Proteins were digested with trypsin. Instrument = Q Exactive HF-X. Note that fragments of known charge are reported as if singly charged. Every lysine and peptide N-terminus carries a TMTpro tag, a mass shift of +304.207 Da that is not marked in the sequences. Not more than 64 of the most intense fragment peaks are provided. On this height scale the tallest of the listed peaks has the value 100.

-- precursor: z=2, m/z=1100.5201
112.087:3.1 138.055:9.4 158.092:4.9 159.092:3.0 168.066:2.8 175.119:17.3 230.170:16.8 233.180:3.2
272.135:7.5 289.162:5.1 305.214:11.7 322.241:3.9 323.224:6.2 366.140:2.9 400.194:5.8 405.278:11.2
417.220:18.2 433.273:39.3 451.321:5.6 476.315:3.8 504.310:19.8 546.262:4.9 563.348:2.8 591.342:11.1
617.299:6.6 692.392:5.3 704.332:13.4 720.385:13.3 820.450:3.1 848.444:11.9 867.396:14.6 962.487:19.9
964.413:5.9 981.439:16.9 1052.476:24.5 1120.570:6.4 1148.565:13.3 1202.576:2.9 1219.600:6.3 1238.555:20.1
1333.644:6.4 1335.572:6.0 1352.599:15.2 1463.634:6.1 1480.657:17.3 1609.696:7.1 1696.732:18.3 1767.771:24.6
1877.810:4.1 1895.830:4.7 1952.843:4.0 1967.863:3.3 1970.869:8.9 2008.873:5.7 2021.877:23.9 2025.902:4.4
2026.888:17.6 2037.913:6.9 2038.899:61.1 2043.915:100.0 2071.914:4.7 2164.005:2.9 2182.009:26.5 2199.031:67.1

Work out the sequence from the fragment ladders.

From precursor m/z 1100.5201 and charge 2+, the neutral mass comes to 2199.026 Da.

y ions, from the C-terminus, starting at water plus a proton (19.018):
y1 175.119: +156.101 = R
y2 289.162: +114.043 = N
y3 417.220: +128.058 = Q
y4 546.262: +129.042 = E
y5 617.299: +71.037 = A
y6 704.332: +87.033 = S
y7 867.396: +163.064 = Y
y8 981.439: +114.043 = N
y9 1052.476: +71.037 = A
y10 1238.555: +186.079 = W
y11 1352.599: +114.044 = N
y12 1480.657: +128.058 = Q
y13 1609.696: +129.039 = E
y14 1696.732: +87.036 = S
y15 1767.771: +71.039 = A
From the final y ion to the whole peptide (MH+): 432.26 = Q with the terminal +304.21

b ions read from the N-terminal end; the starting point is a proton (1.007):
b1 433.273: +432.266 = Q with the terminal +304.21
b2 504.310: +71.037 = A
b3 591.342: +87.032 = S
b4 720.385: +129.043 = E
b5 848.444: +128.059 = Q
b6 962.487: +114.043 = N
b7 1148.565: +186.078 = W
b8 1219.600: +71.035 = A
b9 1333.644: +114.044 = N

Match: QASEQNWANYSAEQNR, calculated mass 2199.027 Da.

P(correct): 0.99
Assignments: 175.12 [y1], 289.16 [y2], 417.22 [y3], 546.26 [y4], 617.30 [y5], 704.33 [y6], 867.40 [y7], 981.44 [y8], 1052.48 [y9], 1238.56 [y10], 1352.60 [y11], 1480.66 [y12], 1609.70 [y13], 1696.73 [y14], 1767.77 [y15], 433.27 [b1], 504.31 [b2], 591.34 [b3], 720.39 [b4], 848.44 [b5], 962.49 [b6], 1148.57 [b7], 1219.60 [b8], 1333.64 [b9], 158.09 [y1-NH3], 272.14 [y2-NH3], 400.19 [y3-NH3], 964.41 [y8-NH3], 1335.57 [y11-NH3], 1463.63 [y12-NH3], 1202.58 [b8-NH3], 405.28 [a1], 476.32 [a2], 563.35 [a3], 692.39 [a4], 820.45 [a5], 1120.57 [a7], 112.09 [imm(R-NH3)], 159.09 [imm(W)], 305.21 [whole tag]